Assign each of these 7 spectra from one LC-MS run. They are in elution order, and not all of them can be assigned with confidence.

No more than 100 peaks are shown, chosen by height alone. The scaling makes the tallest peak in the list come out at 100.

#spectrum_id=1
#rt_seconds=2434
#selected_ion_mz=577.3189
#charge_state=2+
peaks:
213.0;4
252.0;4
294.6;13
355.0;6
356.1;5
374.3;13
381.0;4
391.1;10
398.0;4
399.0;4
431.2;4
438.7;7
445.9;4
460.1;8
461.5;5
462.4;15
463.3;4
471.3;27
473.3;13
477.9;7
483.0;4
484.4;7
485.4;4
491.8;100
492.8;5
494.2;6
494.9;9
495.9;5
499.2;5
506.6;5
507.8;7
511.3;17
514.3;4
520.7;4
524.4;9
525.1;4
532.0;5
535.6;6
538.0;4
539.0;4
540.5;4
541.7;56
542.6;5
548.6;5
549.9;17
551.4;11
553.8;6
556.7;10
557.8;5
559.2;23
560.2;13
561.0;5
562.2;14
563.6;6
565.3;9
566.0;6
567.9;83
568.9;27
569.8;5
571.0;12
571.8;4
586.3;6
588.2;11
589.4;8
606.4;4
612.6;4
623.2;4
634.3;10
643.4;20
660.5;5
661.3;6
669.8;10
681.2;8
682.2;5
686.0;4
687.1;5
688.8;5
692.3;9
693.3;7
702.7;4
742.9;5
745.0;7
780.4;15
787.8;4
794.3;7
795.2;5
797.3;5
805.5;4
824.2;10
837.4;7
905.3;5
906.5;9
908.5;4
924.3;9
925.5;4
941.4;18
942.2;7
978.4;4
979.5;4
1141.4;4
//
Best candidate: GNPELGLVQAR
Probability correct: 98%
Precursor error: -1.6 ppm
Cleavages seen: 6 of 10
What each peak is: 252.0 = b(3)-NH3 | 374.3 = y(3) | 473.3 = y(4) | 491.8 = y(9)++ | 494.2 = b(5)-NH3 | 511.3 = b(5) | 567.9 = p-H2O++ | 586.3 = y(5) | 643.4 = y(6) | 780.4 = b(8) | 908.5 = b(9)

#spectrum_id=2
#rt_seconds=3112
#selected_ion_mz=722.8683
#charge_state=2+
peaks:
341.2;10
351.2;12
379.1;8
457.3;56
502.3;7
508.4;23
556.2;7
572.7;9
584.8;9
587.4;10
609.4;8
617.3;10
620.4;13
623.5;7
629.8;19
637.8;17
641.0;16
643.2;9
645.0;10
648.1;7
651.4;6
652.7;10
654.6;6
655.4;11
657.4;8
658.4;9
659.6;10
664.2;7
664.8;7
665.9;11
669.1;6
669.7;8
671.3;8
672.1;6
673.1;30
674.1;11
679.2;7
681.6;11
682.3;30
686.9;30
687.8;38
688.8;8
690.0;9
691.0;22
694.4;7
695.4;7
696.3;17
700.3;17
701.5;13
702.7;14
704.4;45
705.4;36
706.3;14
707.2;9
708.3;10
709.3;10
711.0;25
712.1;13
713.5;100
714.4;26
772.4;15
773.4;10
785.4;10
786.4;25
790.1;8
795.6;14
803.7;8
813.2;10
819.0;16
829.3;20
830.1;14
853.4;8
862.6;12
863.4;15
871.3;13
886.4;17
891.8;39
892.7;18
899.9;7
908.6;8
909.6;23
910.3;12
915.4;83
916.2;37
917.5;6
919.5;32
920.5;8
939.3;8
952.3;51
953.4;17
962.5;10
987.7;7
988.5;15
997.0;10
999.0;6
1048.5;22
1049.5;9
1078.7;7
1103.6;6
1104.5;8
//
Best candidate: EPAVEFDTVPNVK
Probability correct: 95%
Precursor error: -1.7 ppm
Cleavages seen: 6 of 12
What each peak is: 379.1 = b(4)-H2O | 457.3 = y(4) | 508.4 = b(5)-H2O | 556.2 = y(5) | 657.4 = y(6) | 673.1 = b(6) | 674.1 = b(6) isotope | 713.5 = p-H2O++ | 772.4 = y(7) | 871.3 = b(8)-H2O | 919.5 = y(8) | 920.5 = y(8) isotope | 988.5 = b(9) | 1048.5 = y(9) | 1049.5 = y(9) isotope

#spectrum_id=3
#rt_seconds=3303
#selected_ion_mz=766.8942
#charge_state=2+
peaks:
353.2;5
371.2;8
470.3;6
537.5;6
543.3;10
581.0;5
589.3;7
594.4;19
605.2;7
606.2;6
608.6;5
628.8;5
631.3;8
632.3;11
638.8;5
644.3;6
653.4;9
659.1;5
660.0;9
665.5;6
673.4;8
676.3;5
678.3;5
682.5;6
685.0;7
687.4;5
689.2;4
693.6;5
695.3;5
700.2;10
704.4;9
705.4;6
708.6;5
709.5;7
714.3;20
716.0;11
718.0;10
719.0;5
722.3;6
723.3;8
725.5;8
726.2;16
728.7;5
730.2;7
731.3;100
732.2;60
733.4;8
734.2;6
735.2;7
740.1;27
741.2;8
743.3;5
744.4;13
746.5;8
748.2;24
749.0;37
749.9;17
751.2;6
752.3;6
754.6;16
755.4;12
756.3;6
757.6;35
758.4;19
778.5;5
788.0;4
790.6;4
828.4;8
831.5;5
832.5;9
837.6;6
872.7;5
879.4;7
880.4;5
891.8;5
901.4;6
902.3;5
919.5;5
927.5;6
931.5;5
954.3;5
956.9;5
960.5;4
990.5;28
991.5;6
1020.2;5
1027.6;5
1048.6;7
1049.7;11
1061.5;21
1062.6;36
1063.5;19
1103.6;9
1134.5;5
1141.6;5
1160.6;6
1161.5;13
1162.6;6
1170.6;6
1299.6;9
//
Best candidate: NDSLIAENSLLESK
Probability correct: 90%
Precursor error: +0.6 ppm
Cleavages seen: 8 of 13
What each peak is: 543.3 = b(5) | 589.3 = y(5) | 676.3 = y(6) | 726.2 = b(7)-NH3 | 743.3 = b(7) | 757.6 = p-H2O++ | 901.4 = y(8)-H2O | 919.5 = y(8) | 927.5 = b(9)-NH3 | 990.5 = y(9) | 991.5 = y(9) isotope | 1103.6 = y(10) | 1170.6 = b(11) | 1299.6 = b(12)

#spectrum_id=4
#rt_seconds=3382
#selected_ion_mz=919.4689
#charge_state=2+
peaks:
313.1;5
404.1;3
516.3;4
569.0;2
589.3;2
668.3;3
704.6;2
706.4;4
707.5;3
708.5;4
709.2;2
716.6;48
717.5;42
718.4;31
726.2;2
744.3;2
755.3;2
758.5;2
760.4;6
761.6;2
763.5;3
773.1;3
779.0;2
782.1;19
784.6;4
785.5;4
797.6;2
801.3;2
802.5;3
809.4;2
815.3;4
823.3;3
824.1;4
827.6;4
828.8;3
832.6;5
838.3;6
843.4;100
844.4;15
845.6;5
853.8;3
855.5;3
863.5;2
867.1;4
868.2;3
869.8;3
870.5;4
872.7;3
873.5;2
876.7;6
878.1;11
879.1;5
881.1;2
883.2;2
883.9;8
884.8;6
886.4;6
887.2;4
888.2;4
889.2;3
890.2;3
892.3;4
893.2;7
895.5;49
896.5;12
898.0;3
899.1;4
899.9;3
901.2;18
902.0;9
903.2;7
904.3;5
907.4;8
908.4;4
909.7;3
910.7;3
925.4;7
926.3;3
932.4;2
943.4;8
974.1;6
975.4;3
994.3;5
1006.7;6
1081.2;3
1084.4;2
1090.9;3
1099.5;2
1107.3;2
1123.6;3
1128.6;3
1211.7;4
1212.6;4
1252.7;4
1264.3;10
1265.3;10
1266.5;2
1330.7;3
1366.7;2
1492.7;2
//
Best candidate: SSTPVNEEVPPLLEGGGR
Probability correct: 85%
Precursor error: +0.8 ppm
Cleavages seen: 6 of 17
What each peak is: 782.1 = y(15)++ | 895.5 = y(9) | 896.5 = y(9) isotope | 925.4 = b(9)-H2O | 943.4 = b(9) | 1123.6 = y(11) | 1252.7 = y(12) | 1366.7 = y(13) | 1492.7 = b(14)

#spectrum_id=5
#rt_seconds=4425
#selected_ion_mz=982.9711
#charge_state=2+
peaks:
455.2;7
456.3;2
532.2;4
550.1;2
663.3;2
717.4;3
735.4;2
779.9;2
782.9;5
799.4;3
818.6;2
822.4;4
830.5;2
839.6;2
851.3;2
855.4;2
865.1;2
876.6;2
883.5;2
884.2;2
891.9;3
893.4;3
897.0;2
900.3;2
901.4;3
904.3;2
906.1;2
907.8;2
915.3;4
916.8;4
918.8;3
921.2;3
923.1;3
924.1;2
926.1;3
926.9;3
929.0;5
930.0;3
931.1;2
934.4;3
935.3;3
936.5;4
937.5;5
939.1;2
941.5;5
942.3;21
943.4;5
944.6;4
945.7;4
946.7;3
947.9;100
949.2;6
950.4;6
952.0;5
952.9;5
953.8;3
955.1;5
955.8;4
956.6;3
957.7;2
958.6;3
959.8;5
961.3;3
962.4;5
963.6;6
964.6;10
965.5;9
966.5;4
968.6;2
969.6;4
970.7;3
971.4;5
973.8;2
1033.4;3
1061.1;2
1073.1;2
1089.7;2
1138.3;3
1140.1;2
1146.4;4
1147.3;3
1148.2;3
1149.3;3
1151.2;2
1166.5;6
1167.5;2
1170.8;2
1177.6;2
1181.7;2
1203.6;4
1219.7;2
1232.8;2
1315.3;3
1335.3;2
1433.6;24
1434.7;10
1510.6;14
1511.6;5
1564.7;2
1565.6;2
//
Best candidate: SAEIMPGINSFFTDPPKN
Probability correct: 75%
What each peak is: 455.2 = y(4) | 456.3 = y(4) isotope | 532.2 = b(5) | 799.4 = b(8) | 1166.5 = y(10) | 1167.5 = y(10) isotope | 1433.6 = y(13) | 1434.7 = y(13) isotope | 1510.6 = b(14) | 1511.6 = b(14) isotope | 1564.7 = y(14) | 1565.6 = y(14) isotope

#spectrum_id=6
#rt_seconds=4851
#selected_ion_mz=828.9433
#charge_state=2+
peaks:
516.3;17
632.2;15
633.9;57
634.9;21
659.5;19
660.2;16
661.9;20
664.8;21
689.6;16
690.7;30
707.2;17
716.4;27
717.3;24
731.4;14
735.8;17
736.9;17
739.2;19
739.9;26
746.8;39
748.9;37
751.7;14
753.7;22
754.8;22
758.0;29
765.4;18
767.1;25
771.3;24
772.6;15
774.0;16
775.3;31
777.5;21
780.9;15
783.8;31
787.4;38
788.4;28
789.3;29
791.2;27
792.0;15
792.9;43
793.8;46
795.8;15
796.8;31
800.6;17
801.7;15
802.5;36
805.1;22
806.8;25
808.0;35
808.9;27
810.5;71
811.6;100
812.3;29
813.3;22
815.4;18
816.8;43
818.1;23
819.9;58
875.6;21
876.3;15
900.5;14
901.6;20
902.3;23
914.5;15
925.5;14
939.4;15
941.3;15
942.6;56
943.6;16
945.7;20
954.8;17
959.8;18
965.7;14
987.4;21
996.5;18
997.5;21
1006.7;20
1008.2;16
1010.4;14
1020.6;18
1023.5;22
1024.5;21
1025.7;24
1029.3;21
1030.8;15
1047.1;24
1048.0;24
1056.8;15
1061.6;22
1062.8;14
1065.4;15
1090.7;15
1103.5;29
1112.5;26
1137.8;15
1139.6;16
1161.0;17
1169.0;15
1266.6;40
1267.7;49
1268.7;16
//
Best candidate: unknown

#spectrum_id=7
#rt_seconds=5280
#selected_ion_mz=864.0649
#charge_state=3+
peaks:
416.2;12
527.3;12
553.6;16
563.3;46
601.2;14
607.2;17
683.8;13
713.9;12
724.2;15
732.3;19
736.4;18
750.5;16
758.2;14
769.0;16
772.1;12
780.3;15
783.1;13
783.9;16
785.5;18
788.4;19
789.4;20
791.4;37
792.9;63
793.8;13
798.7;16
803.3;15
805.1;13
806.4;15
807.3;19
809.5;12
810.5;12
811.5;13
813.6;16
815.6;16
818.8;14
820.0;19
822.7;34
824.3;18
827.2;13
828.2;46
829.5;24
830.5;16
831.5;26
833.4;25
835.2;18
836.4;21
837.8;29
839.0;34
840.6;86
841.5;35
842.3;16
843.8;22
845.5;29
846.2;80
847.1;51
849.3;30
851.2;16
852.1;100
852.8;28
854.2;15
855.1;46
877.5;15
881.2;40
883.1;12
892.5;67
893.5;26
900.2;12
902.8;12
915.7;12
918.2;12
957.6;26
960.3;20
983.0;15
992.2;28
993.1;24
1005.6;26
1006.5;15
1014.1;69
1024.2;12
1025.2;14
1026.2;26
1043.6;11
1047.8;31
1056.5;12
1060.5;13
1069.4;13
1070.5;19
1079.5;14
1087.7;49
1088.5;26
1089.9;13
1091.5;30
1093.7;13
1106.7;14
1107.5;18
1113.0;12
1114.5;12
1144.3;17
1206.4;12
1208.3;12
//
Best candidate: unassigned

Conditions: Digestion enzyme: trypsin. Frag. method: CID. Fragment m/z values are accurate only to about 0.5.